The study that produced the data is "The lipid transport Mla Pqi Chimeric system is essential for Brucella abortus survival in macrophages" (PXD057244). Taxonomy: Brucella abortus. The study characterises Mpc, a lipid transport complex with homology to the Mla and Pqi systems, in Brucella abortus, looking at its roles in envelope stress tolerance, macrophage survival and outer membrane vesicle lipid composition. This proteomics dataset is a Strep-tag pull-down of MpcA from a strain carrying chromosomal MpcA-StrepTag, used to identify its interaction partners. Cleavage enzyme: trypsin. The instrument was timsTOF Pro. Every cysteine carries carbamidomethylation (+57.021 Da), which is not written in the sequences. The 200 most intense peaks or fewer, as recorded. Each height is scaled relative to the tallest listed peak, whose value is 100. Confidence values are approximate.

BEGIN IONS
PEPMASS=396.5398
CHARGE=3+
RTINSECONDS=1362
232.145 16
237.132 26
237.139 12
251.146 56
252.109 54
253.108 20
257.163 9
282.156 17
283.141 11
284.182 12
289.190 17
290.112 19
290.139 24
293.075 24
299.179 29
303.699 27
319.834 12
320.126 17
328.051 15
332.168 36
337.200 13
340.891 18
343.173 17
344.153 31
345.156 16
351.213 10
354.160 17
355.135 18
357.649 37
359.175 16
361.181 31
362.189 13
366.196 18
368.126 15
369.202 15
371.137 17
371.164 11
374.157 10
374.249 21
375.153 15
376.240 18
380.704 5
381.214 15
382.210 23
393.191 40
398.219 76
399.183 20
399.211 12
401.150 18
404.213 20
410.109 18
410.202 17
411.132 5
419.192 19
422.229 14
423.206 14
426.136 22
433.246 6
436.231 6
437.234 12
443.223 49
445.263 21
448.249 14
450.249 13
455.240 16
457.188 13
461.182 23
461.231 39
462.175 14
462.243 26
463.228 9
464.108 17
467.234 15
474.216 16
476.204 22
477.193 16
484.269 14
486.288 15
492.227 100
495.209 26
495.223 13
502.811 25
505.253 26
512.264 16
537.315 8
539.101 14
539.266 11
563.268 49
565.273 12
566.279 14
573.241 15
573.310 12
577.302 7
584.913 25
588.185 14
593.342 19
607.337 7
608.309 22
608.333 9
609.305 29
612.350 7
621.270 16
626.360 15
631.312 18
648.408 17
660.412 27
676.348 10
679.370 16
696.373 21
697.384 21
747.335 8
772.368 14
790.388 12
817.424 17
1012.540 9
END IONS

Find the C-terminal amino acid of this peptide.
R = arginine.

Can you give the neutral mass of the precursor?
1186.598 Da, obtained as 3 × (m/z − 1.00728).

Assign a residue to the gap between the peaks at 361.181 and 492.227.
Peak-to-peak difference 131.046; matches methionine (M), residue mass 131.040.

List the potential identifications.
FIHNIAMEGR
Probability correct: 99%
Could also be: nothing close

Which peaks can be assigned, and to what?
492.227 y4, 398.219 b3, 563.268 y5, 344.153 y3-17, 361.181 y3, 608.309 b5-17, 696.373 b6, 343.173 y3-18, 232.145 y2, 345.156 y3-17 iso1, 474.216 y4-18, 512.264 b4, 679.370 b6-17, 484.269 a4, 772.368 y7-18, 790.388 y7, 676.348 y6, 607.337 b5-18, 436.231 int HNIA

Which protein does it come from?
IolB protein (BruAb2_0514, Q578K1), residues 138 to 147.

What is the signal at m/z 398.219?
m/z 398.219 represents b3, namely the first 3 residues (FIH), charge 1+.

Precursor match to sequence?
The calculated m/z equals 396.5378; accordingly, the error equals +4.9 ppm.